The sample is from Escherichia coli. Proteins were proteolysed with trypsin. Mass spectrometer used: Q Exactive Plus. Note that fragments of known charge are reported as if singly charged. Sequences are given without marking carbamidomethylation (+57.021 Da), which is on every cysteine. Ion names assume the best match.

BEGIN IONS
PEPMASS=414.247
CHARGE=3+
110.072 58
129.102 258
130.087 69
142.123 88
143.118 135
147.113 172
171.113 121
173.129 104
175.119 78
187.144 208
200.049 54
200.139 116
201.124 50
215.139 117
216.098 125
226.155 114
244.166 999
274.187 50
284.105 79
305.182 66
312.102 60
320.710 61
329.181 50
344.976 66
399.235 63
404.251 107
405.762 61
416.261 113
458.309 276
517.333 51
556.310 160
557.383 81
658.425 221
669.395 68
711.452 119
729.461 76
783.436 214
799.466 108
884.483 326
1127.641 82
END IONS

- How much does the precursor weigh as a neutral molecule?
  1239.719 Da. Working: subtract the proton mass 1.00728 from the m/z, then multiply by 3.

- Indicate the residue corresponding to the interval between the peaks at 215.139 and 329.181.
  Delta = 114.042; match: asparagine (N) (residue mass 114.043).

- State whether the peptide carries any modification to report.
  No.

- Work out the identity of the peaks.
  147.113 -> y1 +K, 244.166 -> y2 +P, 799.466 -> y7, 1127.641 -> y10 +TNI, 215.139 -> b2 +IT, 329.181 -> b3 +N, 129.102 -> y1-H2O, 130.087 -> y1-NH3, 226.155 -> y2-H2O, 187.144 -> a2

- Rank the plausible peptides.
  ITNIAQLKDPK
Reliability: 0.99

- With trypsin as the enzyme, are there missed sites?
  Yes, 1; the enzyme did not cut after K8.